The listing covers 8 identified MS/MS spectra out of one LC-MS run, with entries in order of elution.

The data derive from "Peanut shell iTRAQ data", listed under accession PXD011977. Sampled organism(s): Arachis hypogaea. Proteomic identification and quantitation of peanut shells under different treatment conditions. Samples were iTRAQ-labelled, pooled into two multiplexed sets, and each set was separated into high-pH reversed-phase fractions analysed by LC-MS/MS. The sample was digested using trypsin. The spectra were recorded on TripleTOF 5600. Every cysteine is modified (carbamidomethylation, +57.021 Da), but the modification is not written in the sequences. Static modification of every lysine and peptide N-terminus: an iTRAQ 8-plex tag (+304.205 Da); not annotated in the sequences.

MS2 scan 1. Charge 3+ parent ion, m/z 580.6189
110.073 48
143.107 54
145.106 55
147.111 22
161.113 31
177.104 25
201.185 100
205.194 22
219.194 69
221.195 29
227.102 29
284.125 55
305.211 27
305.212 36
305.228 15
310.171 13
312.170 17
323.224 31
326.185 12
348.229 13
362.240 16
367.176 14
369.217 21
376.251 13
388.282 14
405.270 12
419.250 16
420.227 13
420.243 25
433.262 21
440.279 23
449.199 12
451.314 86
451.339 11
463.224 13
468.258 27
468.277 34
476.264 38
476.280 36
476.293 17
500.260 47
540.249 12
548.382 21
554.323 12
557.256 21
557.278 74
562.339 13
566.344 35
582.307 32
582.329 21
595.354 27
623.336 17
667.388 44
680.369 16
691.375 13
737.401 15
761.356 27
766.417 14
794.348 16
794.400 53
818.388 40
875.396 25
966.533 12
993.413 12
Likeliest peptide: GGGFGGGAGGGFGGGGGPR [high, 99%]
PTMs: only the fixed ones
Molecular formula: C67[13C]7H110N25[15N]O23
Theoretical neutral mass: 1738.8442 Da
Precursor error: -5.4 ppm
Bond coverage: 12 of 18
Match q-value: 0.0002
From protein: Glycine-rich cell wall structural protein (Ahy_A03g015681, A0A445E139)
Protein positions: 73-91
Ions assigned: y7 557.278; b7 794.400; y6 500.260; y10 818.388; b3 476.280; tag ion 305.212; y9 761.356; a4 595.354; y11 875.396; b4 623.336; y3-NH3 312.170; b5 680.369; b2 419.250; b1 362.240; b6 737.401; a7 766.417; y7-NH3 540.249

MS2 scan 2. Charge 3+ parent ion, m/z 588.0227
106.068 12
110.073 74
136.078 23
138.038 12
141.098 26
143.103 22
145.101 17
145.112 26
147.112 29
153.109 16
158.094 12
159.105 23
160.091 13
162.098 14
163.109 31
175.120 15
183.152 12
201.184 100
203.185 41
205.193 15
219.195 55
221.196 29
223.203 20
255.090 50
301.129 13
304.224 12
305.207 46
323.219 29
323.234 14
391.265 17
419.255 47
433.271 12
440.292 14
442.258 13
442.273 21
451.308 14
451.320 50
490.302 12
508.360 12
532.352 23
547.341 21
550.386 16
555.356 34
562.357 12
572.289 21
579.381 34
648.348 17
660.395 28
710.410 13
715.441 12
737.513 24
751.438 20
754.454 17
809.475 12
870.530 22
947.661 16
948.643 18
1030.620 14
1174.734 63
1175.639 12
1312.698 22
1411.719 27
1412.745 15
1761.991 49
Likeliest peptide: HIIIATGSDVK [fairly high, 90%]
PTMs: only the fixed ones
Molecular formula: C65[13C]14H136N20[15N]2O22
Theoretical neutral mass: 1761.0610 Da
Precursor error: -8.3 ppm
Bond coverage: 6 of 10
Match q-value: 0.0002
Ions assigned: imm. H 110.073; y1 451.320; b2 555.356; b1 442.273; b4^2+ 391.265; y2 550.386; y5 809.475

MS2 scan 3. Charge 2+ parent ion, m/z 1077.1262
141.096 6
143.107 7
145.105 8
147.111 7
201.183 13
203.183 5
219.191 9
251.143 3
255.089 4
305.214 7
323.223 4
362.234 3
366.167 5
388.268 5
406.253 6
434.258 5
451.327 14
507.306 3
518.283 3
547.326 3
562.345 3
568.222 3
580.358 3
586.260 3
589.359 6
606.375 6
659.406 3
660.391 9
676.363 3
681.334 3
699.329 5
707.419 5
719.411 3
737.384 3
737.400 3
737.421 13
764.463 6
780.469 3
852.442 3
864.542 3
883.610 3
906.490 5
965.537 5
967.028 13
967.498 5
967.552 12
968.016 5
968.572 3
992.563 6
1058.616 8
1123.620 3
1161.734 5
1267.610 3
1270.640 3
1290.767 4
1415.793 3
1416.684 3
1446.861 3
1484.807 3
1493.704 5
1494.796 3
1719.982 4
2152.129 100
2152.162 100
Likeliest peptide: TTVTGVEMFKK [fairly high, 90%]
PTMs: only the fixed ones
Molecular formula: C76[13C]21H165N22[15N]3O26S
Theoretical neutral mass: 2152.2694 Da
Precursor error: -14.6 ppm
Bond coverage: 8 of 10
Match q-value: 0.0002
Ions assigned: y1 451.327; tag ion 305.214; b1 406.253; b3 606.375; b7 992.563; b4 707.419; y4 1161.734; y5 1290.767; b2 507.306; b9 1270.640; y2 883.610; y7 1446.861

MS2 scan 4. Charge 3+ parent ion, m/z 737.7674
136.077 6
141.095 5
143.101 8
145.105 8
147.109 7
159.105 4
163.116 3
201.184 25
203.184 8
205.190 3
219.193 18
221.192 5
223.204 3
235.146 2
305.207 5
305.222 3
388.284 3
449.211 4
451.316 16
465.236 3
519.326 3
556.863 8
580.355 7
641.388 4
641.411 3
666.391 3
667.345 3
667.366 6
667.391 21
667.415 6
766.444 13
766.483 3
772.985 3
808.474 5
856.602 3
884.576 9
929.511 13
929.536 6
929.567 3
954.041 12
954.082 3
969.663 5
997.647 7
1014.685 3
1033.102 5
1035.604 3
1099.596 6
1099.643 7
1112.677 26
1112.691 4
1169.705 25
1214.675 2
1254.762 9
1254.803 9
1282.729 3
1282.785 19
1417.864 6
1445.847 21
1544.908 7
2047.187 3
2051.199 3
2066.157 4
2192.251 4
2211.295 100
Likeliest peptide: KFLDGIYVSEK [high, 99%]
PTMs: only the fixed ones
Molecular formula: C82[13C]21H167N22[15N]3O27
Theoretical neutral mass: 2210.3079 Da
Precursor error: -12.4 ppm
Bond coverage: 9 of 10
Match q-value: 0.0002
Ions assigned: precursor 2211.295; b5 1169.705; y3 667.391; b7 1445.847; b6 1282.785; y1 451.316; y4 766.444; a6 1254.803; b2 884.576; y2 580.355; b3 997.647; b8 1544.908; y7 1099.643; imm. Y 136.077; a7 1417.864; y5 929.536; a3 969.663; b4 1112.691; a2 856.602; y8 1214.675

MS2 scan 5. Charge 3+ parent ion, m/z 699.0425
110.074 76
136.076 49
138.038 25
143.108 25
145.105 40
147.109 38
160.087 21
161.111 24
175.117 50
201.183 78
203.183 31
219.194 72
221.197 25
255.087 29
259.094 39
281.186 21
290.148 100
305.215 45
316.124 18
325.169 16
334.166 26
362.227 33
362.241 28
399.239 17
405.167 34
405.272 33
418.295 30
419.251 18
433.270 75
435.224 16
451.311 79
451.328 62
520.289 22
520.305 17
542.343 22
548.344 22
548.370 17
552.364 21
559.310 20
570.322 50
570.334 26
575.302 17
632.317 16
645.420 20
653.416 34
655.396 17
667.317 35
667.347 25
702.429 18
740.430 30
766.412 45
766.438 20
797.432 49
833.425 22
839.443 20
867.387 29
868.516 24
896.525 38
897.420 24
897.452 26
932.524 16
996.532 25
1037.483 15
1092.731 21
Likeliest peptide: TNM(ox)VMVFGEITTK [fairly high, 90%]
PTMs: oxidation on M3
Molecular formula: C78[13C]14H155N21[15N]2O27S2
Theoretical neutral mass: 2094.1315 Da
Precursor error: -12.3 ppm
Bond coverage: 8 of 12
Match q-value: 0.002
Ions assigned: y1 451.311; tag ion 305.215; b4 766.412; y3 653.416; b5 897.452; b3 667.347; b6 996.532; y2 552.364; b2 520.305; b6-CH4SO 932.524

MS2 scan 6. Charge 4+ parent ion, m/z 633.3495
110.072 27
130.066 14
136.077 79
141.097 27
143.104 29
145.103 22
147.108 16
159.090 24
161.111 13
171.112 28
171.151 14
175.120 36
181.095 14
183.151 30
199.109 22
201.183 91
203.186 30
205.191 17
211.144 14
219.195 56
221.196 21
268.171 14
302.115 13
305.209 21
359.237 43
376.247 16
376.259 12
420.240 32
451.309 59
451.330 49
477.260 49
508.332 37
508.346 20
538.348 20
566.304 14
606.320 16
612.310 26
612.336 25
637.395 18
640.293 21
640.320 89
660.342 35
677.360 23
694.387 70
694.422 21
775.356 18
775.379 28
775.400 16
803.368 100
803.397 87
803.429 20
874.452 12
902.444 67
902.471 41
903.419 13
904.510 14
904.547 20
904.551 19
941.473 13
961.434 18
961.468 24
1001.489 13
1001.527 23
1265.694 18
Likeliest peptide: DGYYVVVGGITPTPLGEGK [high, 99%]
PTMs: only the fixed ones
Molecular formula: C102[13C]14H184N26[15N]2O34
Theoretical neutral mass: 2529.3940 Da
Precursor error: -9.9 ppm
Bond coverage: 9 of 18
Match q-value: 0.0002
Ions assigned: b3 640.320; b4 803.397; imm. Y 136.077; b5 902.444; b2 477.260; b1 420.240; a3 612.336; b6 1001.527; y2 508.346; y6 904.547; y3 637.395; a4 775.400

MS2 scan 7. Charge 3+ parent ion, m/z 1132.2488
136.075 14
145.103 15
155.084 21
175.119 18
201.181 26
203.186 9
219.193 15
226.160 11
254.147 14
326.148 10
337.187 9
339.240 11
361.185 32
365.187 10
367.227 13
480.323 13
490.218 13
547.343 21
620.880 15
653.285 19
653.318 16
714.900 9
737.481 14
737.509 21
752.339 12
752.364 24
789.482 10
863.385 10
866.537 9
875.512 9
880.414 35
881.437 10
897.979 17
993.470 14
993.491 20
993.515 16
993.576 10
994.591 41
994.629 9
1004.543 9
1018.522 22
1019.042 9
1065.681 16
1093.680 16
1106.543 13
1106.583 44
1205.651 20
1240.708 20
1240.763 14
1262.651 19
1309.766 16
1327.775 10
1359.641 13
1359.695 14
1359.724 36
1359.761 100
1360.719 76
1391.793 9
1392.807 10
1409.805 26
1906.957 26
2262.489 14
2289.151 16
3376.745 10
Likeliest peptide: KEQVFSTYSDNQPGVLIQVYEGER [high, 99%]
PTMs: only the fixed ones
Molecular formula: C137[13C]14H236N38[15N]2O48
Theoretical neutral mass: 3393.7666 Da
Precursor error: -12.4 ppm
Bond coverage: 16 of 23
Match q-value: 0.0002
Ions assigned: y9 1106.583; y12 1359.724; y7 880.414; y3 361.185; y6 752.364; b12^2+ 1018.522; b1 737.509; b4^2+ 547.343; y8 993.491; y10 1205.651; y5 653.285; y11 1262.651; y1 175.119; b6-H2O 1309.766; b4 1093.680; a4 1065.681; b5^2+ 620.880; imm. Y 136.075; internal PGV 254.147; b5 1240.763; y4 490.218; y7-NH3 863.385; b6 1327.775; b3 994.629

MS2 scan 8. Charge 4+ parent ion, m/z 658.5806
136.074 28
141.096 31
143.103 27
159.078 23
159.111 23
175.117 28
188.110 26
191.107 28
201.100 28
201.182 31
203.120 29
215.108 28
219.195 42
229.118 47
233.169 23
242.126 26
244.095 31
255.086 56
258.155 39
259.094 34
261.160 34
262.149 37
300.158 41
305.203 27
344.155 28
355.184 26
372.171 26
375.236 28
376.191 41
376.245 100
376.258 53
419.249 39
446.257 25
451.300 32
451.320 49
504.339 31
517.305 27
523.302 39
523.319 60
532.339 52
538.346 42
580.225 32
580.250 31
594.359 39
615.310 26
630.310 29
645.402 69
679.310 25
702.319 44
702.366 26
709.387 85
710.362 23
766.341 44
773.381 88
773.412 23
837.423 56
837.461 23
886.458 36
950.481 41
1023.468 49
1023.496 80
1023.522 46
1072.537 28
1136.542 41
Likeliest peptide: AFADAGADVLFIDALASVEEM(ox)R [fairly high, 90%]
PTMs: oxidation on M21
Molecular formula: C109[13C]7H183N28[15N]O38S
Theoretical neutral mass: 2630.3205 Da
Precursor error: -10.3 ppm
Bond coverage: 10 of 21
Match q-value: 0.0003
From protein: Uncharacterized protein (Ahy_A04g017068, A0A445D9V5)
Protein positions: 258-279
Ions assigned: b1 376.245; y7-CH4SO 773.381; b4 709.387; b8 1023.496; b2 523.319; y6 766.341; internal IDA 300.158; y10 1136.542; y2-CH4SO 258.155; b3 594.359; internal DAG 244.095; y4 580.250; y1 175.117; y10-CH4SO 1072.537; y5-CH4SO 615.310; y5 679.310